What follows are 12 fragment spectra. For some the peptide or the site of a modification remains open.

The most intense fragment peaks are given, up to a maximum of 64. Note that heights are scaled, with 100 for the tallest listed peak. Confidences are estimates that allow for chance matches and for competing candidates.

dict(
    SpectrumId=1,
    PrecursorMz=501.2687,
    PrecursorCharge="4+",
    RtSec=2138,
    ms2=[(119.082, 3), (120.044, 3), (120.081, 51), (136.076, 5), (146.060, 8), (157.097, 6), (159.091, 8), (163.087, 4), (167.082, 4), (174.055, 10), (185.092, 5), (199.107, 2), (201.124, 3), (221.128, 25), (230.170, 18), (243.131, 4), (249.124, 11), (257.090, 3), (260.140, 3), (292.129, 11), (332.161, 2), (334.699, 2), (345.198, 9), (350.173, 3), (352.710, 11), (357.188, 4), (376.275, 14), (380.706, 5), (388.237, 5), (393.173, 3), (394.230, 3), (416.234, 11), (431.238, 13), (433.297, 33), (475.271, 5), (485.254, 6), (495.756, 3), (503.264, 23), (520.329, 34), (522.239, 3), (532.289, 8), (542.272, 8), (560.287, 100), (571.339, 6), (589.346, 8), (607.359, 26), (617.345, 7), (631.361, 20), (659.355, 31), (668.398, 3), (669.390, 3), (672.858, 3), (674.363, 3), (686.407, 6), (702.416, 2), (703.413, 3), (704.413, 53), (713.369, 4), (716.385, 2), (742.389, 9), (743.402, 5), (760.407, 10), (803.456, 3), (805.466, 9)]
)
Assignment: [TMT6plex]-DASGVTFTWTPSSGK[TMT6plex] selected as M+3
Posterior probability: 90%
Other possibilities: -
Explained intensity: 82%
Fragment assignments: imm. F at 120.08; int(GV) at 157.10; imm. W at 159.09; int(PS-H2O) at 167.08; int(PS) at 185.09; int(TP) at 199.11; int(VT) at 201.12; int(TF-CO) at 221.13; intact tag at 230.17; int(TF) at 249.12; int(TFT-H2O) at 332.16; b1 at 345.20; int(TFT) at 350.17; y5++ at 352.71; y1 at 376.28; a2 at 388.24; y6-H2O++ at 394.23; b2 at 416.23; y2 at 433.30; a3 at 475.27; b3-H2O at 485.25; b3 at 503.26; y3 at 520.33; a4 at 532.29; b4-H2O at 542.27; b4 at 560.29; y4-H2O at 589.35; y4 at 607.36; a5 at 631.36; b5 at 659.36; y5-H2O at 686.41; y5 at 704.41; b6-H2O at 742.39; b6 at 760.41; y6 at 805.47

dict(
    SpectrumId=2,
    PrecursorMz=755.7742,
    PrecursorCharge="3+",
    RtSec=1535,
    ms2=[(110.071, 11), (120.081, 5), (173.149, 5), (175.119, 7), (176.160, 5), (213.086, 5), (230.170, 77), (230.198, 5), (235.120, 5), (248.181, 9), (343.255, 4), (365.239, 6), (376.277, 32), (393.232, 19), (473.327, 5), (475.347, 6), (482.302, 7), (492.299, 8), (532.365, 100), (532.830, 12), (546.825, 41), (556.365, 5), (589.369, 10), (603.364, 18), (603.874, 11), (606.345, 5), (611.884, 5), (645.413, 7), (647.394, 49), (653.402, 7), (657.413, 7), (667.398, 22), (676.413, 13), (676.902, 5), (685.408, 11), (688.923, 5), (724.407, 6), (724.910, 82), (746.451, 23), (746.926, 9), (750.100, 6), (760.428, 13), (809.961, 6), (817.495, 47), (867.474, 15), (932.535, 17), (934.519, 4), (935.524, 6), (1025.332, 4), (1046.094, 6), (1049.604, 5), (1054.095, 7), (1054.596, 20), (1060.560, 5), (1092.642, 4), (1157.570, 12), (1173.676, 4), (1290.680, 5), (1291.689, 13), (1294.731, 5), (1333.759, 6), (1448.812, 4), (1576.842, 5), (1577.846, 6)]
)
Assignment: [TMT6plex]-YVNK[TMT6plex]EIQN[Deamidated]AVN[Deamidated]GVK[TMT6plex]
Posterior probability: 99%
Other possibilities: -
Mass error: +1.0 ppm; Explained intensity: 68%
Fragment assignments: intact tag at 230.17; a1 at 365.24; y1 at 376.28; b1 at 393.23; y2 at 475.35; b4++ at 482.30; b2 at 492.30; y3 at 532.37; b5++ at 546.83; b6++ at 603.36; b3 at 606.35; y4 at 647.39; b7++ at 667.40; b8++ at 724.91; y5 at 746.45; parent-NH3+++ at 750.10; b9++ at 760.43; b10++ at 809.96; y6 at 817.50; b11++ at 867.47; y7 at 932.54; b5 at 1092.64; y9 at 1173.68; b8 at 1448.81

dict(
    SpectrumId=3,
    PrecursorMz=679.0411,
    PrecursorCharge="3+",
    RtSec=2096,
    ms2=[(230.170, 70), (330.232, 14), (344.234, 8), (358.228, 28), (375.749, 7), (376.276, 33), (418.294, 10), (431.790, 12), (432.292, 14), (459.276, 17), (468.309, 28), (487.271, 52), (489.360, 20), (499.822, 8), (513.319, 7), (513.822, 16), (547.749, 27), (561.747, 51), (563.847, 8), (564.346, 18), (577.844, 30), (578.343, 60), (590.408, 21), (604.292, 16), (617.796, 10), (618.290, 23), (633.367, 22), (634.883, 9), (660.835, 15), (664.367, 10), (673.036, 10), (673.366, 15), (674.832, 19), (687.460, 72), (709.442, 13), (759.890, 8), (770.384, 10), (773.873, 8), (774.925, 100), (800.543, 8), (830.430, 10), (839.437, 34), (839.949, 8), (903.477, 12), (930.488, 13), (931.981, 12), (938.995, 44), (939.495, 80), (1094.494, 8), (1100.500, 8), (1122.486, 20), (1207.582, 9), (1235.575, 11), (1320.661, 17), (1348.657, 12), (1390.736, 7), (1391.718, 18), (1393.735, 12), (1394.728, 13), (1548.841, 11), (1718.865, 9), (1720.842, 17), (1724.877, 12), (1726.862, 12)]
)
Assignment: [TMT6plex]-QEPGENSEILPTLK[TMT6plex] with a sodium ion in place of a proton (+21.982 Da) (unlocalised)
Posterior probability: 90%
Other possibilities: -
Fragment assignments: intact tag at 230.17; a1 at 330.23; y4++ at 344.23; b1 at 358.23; y1 at 376.28; a2 at 459.28; b2 at 487.27; y2 at 489.36; y3 at 590.41; y9++ at 633.37; parent-H2O+++ at 673.04; parent-NH3+++ at 673.37; y4 at 687.46; b5 at 770.38; y12++ at 774.93; y5 at 800.54; a8 at 1094.49; b8 at 1122.49; a9 at 1207.58; b9 at 1235.58; a10 at 1320.66; b10 at 1348.66; y12 at 1548.84

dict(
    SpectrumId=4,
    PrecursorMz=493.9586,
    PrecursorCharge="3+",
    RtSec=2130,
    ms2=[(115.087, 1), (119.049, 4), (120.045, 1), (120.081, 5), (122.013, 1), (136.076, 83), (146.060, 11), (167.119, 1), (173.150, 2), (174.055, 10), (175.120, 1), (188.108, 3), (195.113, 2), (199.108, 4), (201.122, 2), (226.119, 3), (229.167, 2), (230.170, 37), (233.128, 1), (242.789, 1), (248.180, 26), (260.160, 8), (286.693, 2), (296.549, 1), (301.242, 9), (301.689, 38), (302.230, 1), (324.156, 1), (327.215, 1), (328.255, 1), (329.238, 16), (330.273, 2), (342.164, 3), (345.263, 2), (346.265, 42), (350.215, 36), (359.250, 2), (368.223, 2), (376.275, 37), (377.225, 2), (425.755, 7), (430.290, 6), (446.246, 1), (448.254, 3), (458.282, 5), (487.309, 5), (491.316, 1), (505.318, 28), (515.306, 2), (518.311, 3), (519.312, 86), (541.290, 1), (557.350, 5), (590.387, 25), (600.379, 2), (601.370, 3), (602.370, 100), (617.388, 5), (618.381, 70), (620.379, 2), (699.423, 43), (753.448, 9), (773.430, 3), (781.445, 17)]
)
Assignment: [TMT6plex]-VW[Trp->Kynurenin]VYPPEK[TMT6plex]
Posterior probability: 90%
Other possibilities: -
Mass error: +0.0 ppm; Explained intensity: 77%
Fragment assignments: imm. Y at 136.08; int(PP-CO) at 167.12; int(PP) at 195.11; intact tag at 230.17; a1 at 301.24; y3++ at 301.69; int(PPE) at 324.16; b1 at 329.24; y4++ at 350.22; y1-NH3 at 359.25; y1 at 376.28; y2-H2O at 487.31; a2 at 491.32; y2 at 505.32; b2 at 519.31; a3 at 590.39; y3 at 602.37; b3 at 618.38; y4 at 699.42; a4 at 753.45; b4 at 781.45

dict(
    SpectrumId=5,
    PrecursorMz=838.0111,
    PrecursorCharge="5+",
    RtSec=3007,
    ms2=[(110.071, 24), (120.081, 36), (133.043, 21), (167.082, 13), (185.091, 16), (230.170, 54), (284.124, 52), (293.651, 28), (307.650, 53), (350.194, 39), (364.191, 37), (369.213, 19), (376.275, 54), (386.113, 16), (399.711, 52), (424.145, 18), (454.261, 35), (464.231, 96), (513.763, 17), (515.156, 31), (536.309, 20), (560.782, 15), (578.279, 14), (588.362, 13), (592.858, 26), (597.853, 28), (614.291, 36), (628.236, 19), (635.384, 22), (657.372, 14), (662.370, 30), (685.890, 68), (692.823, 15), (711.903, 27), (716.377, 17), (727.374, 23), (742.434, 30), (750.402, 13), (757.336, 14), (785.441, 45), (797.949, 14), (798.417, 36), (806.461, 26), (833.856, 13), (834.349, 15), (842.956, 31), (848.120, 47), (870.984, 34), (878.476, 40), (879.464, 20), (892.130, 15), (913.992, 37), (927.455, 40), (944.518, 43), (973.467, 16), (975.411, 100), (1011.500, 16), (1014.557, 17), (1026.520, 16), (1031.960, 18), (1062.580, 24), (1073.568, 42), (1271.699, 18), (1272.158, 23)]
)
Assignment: [TMT6plex]-SHC[Carbamidomethyl]IAEVENDEMPADLPSLAADFVESK[TMT6plex]DVC[Carbamidomethyl]K[TMT6plex] with a sodium ion in place of a proton (+21.982 Da) (unlocalised)
Posterior probability: 90%
Other possibilities: -
Fragment assignments: imm. H at 110.07; imm. F at 120.08; imm. C(cam) at 133.04; int(PS-H2O) at 167.08; int(PS) at 185.09; intact tag at 230.17; int(PAD) at 284.12; b3++ at 307.65; b4++ at 364.19; int(PSLA) at 369.21; y1 at 376.28; b5++ at 399.71; b2 at 454.26; b6++ at 464.23; b7++ at 513.76; y2 at 536.31; b8++ at 578.28; y6++ at 597.85; b3 at 614.29; y3 at 635.38; y7++ at 662.37; b10++ at 692.82; y8++ at 711.90; b4 at 727.37; y4 at 750.40; y9++ at 785.44; b5 at 798.42; b12++ at 833.86; y10++ at 842.96; y11++ at 878.48; y12++ at 913.99; b6 at 927.46; b15++ at 975.41; b7 at 1026.52; b16++ at 1031.96; y15++ at 1062.58

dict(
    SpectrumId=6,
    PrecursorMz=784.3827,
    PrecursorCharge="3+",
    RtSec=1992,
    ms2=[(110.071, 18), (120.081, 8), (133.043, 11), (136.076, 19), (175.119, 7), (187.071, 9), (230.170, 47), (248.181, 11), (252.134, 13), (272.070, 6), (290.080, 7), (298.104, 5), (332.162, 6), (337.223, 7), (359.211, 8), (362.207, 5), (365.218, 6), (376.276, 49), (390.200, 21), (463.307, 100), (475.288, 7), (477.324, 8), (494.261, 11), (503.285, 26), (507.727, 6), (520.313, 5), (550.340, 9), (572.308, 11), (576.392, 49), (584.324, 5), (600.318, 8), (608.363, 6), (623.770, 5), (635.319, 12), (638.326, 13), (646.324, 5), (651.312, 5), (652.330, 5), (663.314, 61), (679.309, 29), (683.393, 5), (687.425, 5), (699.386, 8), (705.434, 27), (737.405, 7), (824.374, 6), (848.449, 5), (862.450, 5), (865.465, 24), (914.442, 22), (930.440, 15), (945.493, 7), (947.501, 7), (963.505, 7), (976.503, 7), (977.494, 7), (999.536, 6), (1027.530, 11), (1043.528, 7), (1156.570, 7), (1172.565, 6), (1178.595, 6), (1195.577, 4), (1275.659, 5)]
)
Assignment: [TMT6plex]-C[Carbamidomethyl]IC[Carbamidomethyl]PP[Oxidation]GLEGEQC[Carbamidomethyl]EISK[TMT6plex]
Posterior probability: 40%
Other possibilities: -
Fragment assignments: imm. C(cam) at 133.04; int(EG) at 187.07; intact tag at 230.17; int(C[Carbamidomethyl]E-H2O) at 272.07; int(C[Carbamidomethyl]E) at 290.08; a1 at 362.21; y1 at 376.28; b1 at 390.20; y2 at 463.31; a2 at 475.29; b2 at 503.29; y3 at 576.39; a3 at 635.32; b3 at 663.31; y4-H2O at 687.43; y4 at 705.43; y5 at 865.47; b6 at 930.44; y6-NH3 at 976.50; b7 at 1043.53; b8 at 1172.57

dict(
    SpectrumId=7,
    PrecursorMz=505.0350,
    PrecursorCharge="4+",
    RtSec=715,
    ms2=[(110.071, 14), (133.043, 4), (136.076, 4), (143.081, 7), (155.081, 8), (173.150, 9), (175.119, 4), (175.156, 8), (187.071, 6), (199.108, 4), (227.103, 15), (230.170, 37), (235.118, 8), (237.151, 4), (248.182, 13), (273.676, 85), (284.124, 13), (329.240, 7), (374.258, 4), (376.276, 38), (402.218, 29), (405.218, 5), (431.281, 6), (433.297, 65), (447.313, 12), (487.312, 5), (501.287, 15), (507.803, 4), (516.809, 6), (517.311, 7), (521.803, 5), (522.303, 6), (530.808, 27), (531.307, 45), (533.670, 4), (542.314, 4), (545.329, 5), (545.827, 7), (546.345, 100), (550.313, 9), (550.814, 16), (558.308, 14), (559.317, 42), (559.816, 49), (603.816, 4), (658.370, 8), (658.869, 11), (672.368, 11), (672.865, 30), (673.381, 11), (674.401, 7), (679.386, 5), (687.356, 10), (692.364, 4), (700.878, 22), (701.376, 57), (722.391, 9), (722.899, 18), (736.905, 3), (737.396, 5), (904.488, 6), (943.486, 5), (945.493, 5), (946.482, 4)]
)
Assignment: [TMT6plex]-GDVGEK[TMT6plex]GP[Oxidation]EGAP[Oxidation]GK[TMT6plex]
Posterior probability: 35%
Other possibilities: -
Fragment assignments: intact tag at 230.17; y3++ at 273.68; y1 at 376.28; b2 at 402.22; y2 at 433.30; b3 at 501.29; b7-H2O++ at 542.31; y3 at 546.35; b4 at 558.31; b9++ at 672.37; y5 at 674.40; b5 at 687.36; b10-NH3++ at 692.36; b10++ at 700.88

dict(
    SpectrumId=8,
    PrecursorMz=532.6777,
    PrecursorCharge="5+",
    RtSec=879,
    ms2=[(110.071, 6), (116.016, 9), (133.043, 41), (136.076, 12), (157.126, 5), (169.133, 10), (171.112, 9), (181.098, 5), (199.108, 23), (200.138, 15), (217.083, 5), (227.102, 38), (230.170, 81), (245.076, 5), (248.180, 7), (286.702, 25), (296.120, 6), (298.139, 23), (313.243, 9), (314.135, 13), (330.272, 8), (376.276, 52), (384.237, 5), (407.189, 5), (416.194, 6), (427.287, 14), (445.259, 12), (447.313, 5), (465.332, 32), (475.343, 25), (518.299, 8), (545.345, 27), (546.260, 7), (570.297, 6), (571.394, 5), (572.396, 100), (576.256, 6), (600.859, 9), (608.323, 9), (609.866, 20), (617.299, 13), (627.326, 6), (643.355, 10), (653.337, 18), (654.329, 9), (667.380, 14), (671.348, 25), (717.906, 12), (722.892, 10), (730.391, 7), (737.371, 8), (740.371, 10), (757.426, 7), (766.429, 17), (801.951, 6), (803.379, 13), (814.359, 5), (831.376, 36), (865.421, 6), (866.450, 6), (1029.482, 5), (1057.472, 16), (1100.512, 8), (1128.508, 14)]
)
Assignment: NLREGTC[Carbamidomethyl]PEAPTDEC[Carbamidomethyl]K[TMT6plex]PVK[TMT6plex]
Posterior probability: 99%
Other possibilities: -
Mass error: +0.4 ppm; Explained intensity: 81%
Fragment assignments: imm. C(cam) at 133.04; int(PT-CO) at 171.11; int(PT-H2O) at 181.10; int(PT) at 199.11; a2 at 200.14; int(TD) at 217.08; int(PE) at 227.10; intact tag at 230.17; int(DE) at 245.08; y3++ at 286.70; int(PEA) at 298.14; int(PTD) at 314.14; y1 at 376.28; b3 at 384.24; b7-H2O++ at 407.19; b7++ at 416.19; y7+++ at 445.26; y4++ at 465.33; y2 at 475.34; int(C[Carbamidomethyl]K[TMT6plex]) at 518.30; y5++ at 545.35; b5 at 570.30; y3 at 572.40; y6-H2O++ at 600.86; y6++ at 609.87; a6 at 643.36; b6-H2O at 653.34; y7++ at 667.38; b6 at 671.35; y8++ at 717.91; y9-H2O++ at 757.43; y9++ at 766.43; y10++ at 801.95; a7 at 803.38; b7-NH3 at 814.36; b7 at 831.38; a9 at 1029.48; b9 at 1057.47; a10 at 1100.51; b10 at 1128.51

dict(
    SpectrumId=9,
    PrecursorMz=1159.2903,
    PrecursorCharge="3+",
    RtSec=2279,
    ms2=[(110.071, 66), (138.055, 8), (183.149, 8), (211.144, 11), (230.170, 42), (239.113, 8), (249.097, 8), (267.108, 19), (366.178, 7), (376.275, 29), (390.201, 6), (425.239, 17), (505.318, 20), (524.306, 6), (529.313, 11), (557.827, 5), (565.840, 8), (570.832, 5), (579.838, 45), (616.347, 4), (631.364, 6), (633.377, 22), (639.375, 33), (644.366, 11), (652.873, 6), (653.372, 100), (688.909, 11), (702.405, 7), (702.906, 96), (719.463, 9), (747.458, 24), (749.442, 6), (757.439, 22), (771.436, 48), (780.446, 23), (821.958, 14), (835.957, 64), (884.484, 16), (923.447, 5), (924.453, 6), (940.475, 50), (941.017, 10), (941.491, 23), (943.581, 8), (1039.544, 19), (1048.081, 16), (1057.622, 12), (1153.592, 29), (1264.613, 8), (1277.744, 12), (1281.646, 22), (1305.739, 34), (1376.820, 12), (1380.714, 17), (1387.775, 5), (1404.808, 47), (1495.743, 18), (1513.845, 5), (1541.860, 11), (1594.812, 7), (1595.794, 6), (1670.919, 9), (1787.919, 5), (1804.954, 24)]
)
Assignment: [TMT6plex]-C[Carbamidomethyl]K[TMT6plex]PVNTFVHEPLVDVQNVC[Carbamidomethyl]FQEK[TMT6plex] selected as M+1
Posterior probability: 99%
Other possibilities: -
Explained intensity: 87%
Fragment assignments: imm. H at 110.07; int(PL-CO) at 183.15; int(PL) at 211.14; intact tag at 230.17; int(HE-CO) at 239.11; int(HE-H2O) at 249.10; int(HE) at 267.11; int(VHE) at 366.18; y1 at 376.28; b1 at 390.20; int(PLVD) at 425.24; y2 at 505.32; int(PLVDV) at 524.31; b5++ at 529.31; b6-H2O++ at 570.83; b6++ at 579.84; y3-NH3 at 616.35; y3 at 633.38; b7-H2O++ at 644.37; b7++ at 653.37; b8++ at 702.91; a2 at 719.46; b2 at 747.46; b9++ at 771.44; y4 at 780.45; b10++ at 835.96; b11++ at 884.48; y5-NH3 at 923.45; y5-NH3 13C at 924.45; y5 at 940.48; b4 at 943.58; y6 at 1039.54; b14++ at 1048.08; b5 at 1057.62; y7 at 1153.59; y8-NH3 at 1264.61; a7 at 1277.74; y8 at 1281.65; b7 at 1305.74; a8 at 1376.82; y9 at 1380.71; b8-NH3 at 1387.78; b8 at 1404.81; y10 at 1495.74; b9 at 1541.86; y11 at 1594.81; b10 at 1670.92; y13-NH3 at 1787.92; y13 at 1804.95

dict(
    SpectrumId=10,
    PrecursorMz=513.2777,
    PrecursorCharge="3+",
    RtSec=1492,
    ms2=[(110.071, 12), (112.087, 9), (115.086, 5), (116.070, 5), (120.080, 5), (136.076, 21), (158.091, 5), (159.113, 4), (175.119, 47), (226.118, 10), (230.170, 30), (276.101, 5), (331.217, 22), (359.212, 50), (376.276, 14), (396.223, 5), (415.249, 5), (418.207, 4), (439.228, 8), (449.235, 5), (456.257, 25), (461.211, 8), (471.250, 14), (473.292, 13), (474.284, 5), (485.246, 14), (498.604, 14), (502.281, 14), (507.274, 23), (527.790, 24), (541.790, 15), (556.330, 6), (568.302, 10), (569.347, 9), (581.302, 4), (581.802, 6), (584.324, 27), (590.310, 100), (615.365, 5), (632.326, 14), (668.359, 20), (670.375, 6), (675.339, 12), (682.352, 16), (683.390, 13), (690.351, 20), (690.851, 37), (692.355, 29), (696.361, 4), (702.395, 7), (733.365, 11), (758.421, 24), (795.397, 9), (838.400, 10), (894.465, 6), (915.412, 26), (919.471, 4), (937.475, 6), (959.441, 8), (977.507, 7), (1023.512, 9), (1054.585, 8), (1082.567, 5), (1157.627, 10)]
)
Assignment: not identified

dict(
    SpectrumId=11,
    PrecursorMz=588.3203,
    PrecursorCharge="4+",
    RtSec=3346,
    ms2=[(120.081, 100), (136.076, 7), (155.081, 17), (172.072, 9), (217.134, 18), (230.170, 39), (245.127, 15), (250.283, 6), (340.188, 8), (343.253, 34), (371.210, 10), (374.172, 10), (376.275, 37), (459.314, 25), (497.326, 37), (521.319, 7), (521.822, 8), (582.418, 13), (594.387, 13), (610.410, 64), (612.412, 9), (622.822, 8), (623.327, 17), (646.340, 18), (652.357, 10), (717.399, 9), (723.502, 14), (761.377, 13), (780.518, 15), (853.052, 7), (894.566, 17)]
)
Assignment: [TMT6plex]-LPGLLGNFPGPFEEEM[Oxidation]K[TMT6plex] selected as M+1
Posterior probability: 65%
Other possibilities: [TMT6plex]-LPGLLGNFP[Oxidation]GPFEEEMK[TMT6plex] selected as M+1 [30%]
Positional isomers that this scan does not fully resolve.
Fragment assignments (first sequence): imm. F at 120.08; int(PG) at 155.08; int(GN) at 172.07; int(FP-CO) at 217.13; intact tag at 230.17; int(FP) at 245.13; b1 at 343.25; int(PFE) at 374.17; y1 at 376.28; y2-CH4SO at 459.31; b3 at 497.33; a4 at 582.42; b4 at 610.41; y3 at 652.36; y4-CH4SO at 717.40; b5 at 723.50; b6 at 780.52; b7 at 894.57

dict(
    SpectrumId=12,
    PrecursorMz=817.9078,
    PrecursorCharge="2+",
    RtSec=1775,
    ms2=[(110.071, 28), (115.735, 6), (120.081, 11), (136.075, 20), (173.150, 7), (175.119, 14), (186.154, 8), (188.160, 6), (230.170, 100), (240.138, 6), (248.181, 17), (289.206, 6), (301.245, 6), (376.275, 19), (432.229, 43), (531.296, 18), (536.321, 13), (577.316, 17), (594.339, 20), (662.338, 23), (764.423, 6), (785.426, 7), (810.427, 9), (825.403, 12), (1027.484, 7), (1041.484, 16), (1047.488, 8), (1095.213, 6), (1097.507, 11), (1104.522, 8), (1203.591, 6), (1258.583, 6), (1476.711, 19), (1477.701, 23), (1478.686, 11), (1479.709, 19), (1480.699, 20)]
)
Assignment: [TMT6plex]-SDVMYTDW[Dioxidation]K[TMT6plex]
Posterior probability: 90%
Other possibilities: -
Mass error: -3.2 ppm; Explained intensity: 54%
Fragment assignments: imm. Y at 136.08; intact tag at 230.17; a1 at 289.21; y1 at 376.28; b2 at 432.23; b3 at 531.30; y2-NH3 at 577.32; y2 at 594.34; b4 at 662.34; y4 at 810.43; b5 at 825.40; b7 at 1041.48; y6 at 1104.52; y7 at 1203.59

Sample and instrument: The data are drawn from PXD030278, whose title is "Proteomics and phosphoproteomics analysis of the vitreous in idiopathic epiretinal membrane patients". The analysed material came from Homo sapiens. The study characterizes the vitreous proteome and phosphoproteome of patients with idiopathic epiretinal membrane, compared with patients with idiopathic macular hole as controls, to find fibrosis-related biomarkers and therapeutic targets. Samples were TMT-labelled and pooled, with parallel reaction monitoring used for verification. Sample conditions: material: vitreous humor. Peptides were generated by digestion with trypsin. The mass spectrometer used was Orbitrap Exploris 480, with HCD as the fragmentation method.